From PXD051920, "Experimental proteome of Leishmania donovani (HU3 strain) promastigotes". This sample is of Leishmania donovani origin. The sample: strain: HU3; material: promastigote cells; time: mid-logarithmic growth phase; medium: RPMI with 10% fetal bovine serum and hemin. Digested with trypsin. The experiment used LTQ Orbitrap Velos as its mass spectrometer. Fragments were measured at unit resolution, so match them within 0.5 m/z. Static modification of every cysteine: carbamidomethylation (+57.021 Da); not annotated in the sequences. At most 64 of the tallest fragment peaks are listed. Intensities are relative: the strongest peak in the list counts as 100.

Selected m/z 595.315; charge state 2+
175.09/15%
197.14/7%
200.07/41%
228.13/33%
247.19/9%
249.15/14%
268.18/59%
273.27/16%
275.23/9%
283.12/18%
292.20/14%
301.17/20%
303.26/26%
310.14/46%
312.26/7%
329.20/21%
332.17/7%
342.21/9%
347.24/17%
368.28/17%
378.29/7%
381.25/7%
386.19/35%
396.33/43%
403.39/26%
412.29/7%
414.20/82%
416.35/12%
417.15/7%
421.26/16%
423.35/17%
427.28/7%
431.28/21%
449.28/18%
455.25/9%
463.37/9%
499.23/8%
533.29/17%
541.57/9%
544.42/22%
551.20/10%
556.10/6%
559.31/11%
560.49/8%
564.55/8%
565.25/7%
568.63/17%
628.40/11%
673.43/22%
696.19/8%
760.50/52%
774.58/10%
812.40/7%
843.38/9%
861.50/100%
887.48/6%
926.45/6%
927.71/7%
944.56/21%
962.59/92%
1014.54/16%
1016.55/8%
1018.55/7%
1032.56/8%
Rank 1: NLTTSEQLQR
Probability: 99%
Next best: none
Modified residues: none
Molecular formula: C48H84N16O19
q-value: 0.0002
Residues whose order the peaks leave open: N1-L2
Peak labels:
175.09/15% "y1+"
197.14/7% "?"
200.07/41% "a2+"
228.13/33% "b2+"
247.19/9% "?"
249.15/14% "?"
268.18/59% "?"
273.27/16% "?"
275.23/9% "?"
283.12/18% "?"
292.20/14% "?"
301.17/20% "a3+"
303.26/26% "y2+"
310.14/46% "?"
312.26/7% "b3-NH3+"
329.20/21% "b3+"
332.17/7% "?"
342.21/9% "?"
347.24/17% "?"
368.28/17% "?"
378.29/7% "?"
381.25/7% "?"
386.19/35% "?"
396.33/43% "?"
403.39/26% "?"
412.29/7% "b4-H2O+"
414.20/82% "?"
416.35/12% "y3+"
417.15/7% "?"
421.26/16% "?"
423.35/17% "?"
427.28/7% "?"
431.28/21% "y7++"
449.28/18% "?"
455.25/9% "?"
463.37/9% "?"
499.23/8% "b5-H2O+"
533.29/17% "?"
541.57/9% "?"
544.42/22% "y4+"
551.20/10% "?"
556.10/6% "?"
559.31/11% "?"
560.49/8% "?"
564.55/8% "?"
565.25/7% "?"
568.63/17% "?"
628.40/11% "b6-H2O+"
673.43/22% "y5+"
696.19/8% "?"
760.50/52% "y6+"
774.58/10% "?"
812.40/7% "?"
843.38/9% "?"
861.50/100% "y7+"
887.48/6% "b8+"
926.45/6% "?"
927.71/7% "?"
944.56/21% "y8-H2O+"
962.59/92% "y8+"
1014.54/16% "?"
1016.55/8% "?"
1018.55/7% "?"
1032.56/8% "?"